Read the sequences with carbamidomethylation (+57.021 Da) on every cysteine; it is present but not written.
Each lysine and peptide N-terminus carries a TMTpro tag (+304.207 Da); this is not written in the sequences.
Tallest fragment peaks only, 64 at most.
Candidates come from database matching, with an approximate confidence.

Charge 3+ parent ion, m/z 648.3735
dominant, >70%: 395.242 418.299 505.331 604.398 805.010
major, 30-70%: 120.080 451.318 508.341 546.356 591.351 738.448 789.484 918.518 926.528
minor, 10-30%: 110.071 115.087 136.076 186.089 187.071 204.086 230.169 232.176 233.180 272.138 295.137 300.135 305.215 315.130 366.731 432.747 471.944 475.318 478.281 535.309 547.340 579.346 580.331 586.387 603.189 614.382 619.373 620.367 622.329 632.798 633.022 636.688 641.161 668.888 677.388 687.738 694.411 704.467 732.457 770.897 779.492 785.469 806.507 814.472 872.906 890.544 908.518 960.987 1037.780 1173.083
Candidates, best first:
- LSVQGEVSTFT[Dehydrated]GK - high
Modified residues: dehydration on T11
Formula: C75[13C]14H145N17[15N]4O26
Precursor mass error: -1.7 ppm
Cleavages seen: 10 of 12
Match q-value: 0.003
Neutral mass: 1942.099 Da
Order taken from the database: S8-T9, F10-T11
Peak annotations:
604.398,b3+
505.331,b2+
418.299,b1+
918.518,b6+
451.318,y1+
508.341,y2+
789.484,b5+
120.080,immonium F
738.448,y4+
926.528,y6+
305.215,tag ion
187.071,internal-GE
186.089,internal-QG
732.457,b4+
908.518,y6-H2O+
315.130,internal-QGE
586.387,b3-H2O+
704.467,a4+

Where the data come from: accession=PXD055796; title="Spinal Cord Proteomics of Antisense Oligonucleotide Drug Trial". Biological source: Homo sapiens. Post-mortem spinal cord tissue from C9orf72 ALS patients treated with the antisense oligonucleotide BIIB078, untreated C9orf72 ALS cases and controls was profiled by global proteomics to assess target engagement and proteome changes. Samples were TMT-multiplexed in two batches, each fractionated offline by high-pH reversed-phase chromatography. Sample conditions: run type: fraction series; material: spinal cord tissue; extract: high-pH reversed-phase peptide fraction; fraction: 06. Protein cleavage by trypsin. Mass spectrometer Orbitrap Astral, fragmentation HCD.